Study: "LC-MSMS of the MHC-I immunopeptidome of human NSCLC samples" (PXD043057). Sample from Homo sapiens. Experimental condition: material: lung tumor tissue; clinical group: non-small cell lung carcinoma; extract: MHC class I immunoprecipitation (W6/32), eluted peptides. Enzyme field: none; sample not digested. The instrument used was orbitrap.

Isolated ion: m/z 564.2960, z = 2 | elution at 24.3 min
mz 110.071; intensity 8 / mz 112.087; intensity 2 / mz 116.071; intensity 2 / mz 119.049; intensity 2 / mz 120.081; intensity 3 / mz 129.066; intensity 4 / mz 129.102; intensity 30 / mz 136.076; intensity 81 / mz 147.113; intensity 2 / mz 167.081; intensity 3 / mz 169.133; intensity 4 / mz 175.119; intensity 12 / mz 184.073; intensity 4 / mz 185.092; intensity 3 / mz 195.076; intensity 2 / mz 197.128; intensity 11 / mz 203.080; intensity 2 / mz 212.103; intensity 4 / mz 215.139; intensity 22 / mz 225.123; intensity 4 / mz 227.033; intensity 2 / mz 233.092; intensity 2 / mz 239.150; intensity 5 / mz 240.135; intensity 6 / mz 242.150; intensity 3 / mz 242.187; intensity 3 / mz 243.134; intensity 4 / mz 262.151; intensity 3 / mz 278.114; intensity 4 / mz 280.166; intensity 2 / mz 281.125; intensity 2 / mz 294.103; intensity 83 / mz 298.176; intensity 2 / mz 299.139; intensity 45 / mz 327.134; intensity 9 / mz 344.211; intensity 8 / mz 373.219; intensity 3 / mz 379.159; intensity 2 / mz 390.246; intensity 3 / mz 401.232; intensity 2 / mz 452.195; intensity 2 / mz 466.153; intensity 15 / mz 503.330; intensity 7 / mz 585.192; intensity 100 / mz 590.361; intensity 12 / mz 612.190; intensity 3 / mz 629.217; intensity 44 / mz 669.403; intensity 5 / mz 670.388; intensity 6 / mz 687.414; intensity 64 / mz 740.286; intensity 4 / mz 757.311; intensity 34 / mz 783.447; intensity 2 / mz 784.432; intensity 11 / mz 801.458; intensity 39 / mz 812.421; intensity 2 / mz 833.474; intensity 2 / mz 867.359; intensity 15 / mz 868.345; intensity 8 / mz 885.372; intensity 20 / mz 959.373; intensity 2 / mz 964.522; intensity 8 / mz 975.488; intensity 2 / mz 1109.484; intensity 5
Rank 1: YYNPSLKSR
Assignment confidence: very high, 99%
Close rivals: none in contention
Precursor error: +0.3 ppm; Share of listed intensity explained: 40%; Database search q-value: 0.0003; Neutral mass: 1126.577 Da
Annotated peaks:
136.076 → imm(Y)
687.414 → y6
299.139 → a2
801.458 → y7
175.119 → y1
590.361 → y5
784.432 → y7-NH3
327.134 → b2
344.211 → y6^2
964.522 → y8
503.330 → y4
670.388 → y6-NH3
669.403 → y6-H2O
262.151 → y2
390.246 → y3
373.219 → y3-NH3
112.087 → imm(R-NH3)
280.166 → int PSL-H2O
783.447 → y7-H2O
401.232 → y7^2
298.176 → int PSL